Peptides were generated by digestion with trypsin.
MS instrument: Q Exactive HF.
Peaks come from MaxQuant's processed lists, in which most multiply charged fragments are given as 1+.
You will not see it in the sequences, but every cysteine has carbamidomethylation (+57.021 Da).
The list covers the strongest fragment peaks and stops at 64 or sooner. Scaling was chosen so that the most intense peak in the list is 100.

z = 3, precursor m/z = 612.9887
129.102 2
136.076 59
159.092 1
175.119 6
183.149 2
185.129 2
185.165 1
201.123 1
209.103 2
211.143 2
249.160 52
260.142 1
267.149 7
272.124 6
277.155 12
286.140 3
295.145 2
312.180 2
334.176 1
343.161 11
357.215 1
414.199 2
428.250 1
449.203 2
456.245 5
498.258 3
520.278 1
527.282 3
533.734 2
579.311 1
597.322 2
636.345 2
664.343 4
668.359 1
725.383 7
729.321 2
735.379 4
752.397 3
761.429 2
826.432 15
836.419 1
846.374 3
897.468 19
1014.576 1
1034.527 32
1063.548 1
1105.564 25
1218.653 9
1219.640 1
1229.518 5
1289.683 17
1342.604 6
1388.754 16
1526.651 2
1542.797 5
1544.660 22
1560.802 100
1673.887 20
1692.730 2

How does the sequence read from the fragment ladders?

The uncharged mass of the precursor at m/z 612.9887 (3+) is 1835.944 Da.

With water plus a proton (19.018) as the starting point, the y ladder from the C-terminus reads:
y1 175.119: +156.101 = R
y2 312.180: +137.061 = H
y3 498.258: +186.078 = W
y4 597.322: +99.064 = V
y5 668.359: +71.037 = A
y6 725.383: +57.024 = G
y7 826.432: +101.049 = T
y8 897.468: +71.036 = A
y9 1034.527: +137.059 = H
y10 1105.564: +71.037 = A
y11 1218.653: +113.089 = L/I
y12 1289.683: +71.030 = A
y13 1388.754: +99.071 = V
y15 1560.802: +172.048 = a gap consistent with D + G
y16 1673.887: +113.085 = L/I
From the last y ion up to MH+: 163.06 = Y

b series | from N-terminus | start H+ (1.007):
b2 277.155: +276.148 = a gap consistent with L/I + Y
b3 334.176: +57.021 = G
b4 449.203: +115.027 = D

The spectrum is assigned to YLGDVAIAHATGAVWHR, calculated mass 1835.943 Da. The ladders do not distinguish L from I.

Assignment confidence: confident, 99%
Ion assignments: 136.076 [imm Y] | 159.092 [imm W] | 175.119 [y1] | 185.129 [int(AI)] | 209.103 [int(AH)] | 249.160 [a2] | 272.124 [int(GDV)] | 277.155 [b2] | 286.140 [int(LGD)] | 312.180 [y2] | 334.176 [b3] | 343.161 [int(GDVA)] | 449.203 [b4] | 498.258 [y3] | 579.311 [y4-H2O] | 597.322 [y4] | 636.345 [y12-H2O(2+)] | 668.359 [y5] | 725.383 [y6] | 752.397 [y14(2+)] | 826.432 [y7] | 897.468 [y8] | 1034.527 [y9] | 1105.564 [y10] | 1218.653 [y11] | 1289.683 [y12] | 1388.754 [y13] | 1542.797 [y15-H2O] | 1560.802 [y15] | 1673.887 [y16]